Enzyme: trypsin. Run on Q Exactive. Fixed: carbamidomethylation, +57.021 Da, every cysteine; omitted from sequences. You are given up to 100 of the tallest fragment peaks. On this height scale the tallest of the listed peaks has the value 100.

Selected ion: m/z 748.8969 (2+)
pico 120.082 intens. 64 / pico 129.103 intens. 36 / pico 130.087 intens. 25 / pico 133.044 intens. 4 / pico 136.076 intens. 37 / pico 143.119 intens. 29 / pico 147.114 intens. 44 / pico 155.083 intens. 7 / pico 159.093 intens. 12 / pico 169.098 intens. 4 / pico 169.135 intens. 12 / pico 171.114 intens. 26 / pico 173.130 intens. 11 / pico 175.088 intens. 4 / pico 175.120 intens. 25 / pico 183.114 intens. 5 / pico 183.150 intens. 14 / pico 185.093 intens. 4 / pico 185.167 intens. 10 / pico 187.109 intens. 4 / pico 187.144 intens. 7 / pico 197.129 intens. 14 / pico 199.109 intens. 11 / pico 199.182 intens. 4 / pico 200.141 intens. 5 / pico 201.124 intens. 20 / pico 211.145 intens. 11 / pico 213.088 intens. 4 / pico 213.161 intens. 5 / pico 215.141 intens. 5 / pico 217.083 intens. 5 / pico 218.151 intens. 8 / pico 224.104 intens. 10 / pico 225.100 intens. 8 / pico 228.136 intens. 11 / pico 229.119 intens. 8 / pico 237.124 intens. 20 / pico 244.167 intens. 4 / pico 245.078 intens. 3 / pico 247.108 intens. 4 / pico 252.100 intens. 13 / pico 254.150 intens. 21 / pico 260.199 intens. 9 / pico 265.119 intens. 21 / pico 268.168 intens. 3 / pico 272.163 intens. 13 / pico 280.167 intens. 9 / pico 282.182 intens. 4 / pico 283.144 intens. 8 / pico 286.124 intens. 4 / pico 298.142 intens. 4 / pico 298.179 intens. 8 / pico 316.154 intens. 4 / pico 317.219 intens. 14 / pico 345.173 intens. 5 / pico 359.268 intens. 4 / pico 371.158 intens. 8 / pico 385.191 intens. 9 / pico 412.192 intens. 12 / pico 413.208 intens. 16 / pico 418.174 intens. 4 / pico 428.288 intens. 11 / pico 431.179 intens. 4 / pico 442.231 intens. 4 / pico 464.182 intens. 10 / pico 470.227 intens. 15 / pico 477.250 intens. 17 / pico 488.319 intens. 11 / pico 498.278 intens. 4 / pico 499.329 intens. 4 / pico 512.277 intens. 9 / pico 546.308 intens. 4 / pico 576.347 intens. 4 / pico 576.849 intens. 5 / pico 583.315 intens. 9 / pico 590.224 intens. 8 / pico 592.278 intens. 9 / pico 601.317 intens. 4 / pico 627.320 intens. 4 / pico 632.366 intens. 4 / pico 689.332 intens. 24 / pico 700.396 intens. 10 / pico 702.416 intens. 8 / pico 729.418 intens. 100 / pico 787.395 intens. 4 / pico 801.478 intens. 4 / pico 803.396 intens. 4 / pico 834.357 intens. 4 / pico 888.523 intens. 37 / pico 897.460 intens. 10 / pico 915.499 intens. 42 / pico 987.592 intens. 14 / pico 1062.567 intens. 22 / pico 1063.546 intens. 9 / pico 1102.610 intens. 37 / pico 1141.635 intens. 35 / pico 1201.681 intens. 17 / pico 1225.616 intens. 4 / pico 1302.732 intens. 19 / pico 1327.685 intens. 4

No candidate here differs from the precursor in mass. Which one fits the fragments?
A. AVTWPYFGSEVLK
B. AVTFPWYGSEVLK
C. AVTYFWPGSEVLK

C

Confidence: 99%
Fragment annotation:
m/z 120.082: imm F
m/z 129.103: y1-H2O
m/z 130.087: y1-NH3
m/z 136.076: imm Y
m/z 143.119: a2
m/z 147.114: y1
m/z 159.093: imm W
m/z 171.114: b2
m/z 244.167: a3
m/z 254.150: b3-H2O
m/z 260.199: y2
m/z 272.163: b3
m/z 298.142: internal-SEV-H2O
m/z 316.154: internal-SEV
m/z 359.268: y3
m/z 371.158: internal-PGSE
m/z 412.192: internal-TYF
m/z 470.227: internal-PGSEV
m/z 583.315: internal-PGSEVL
m/z 632.366: y6
m/z 729.418: y7
m/z 915.499: y8
m/z 1062.567: y9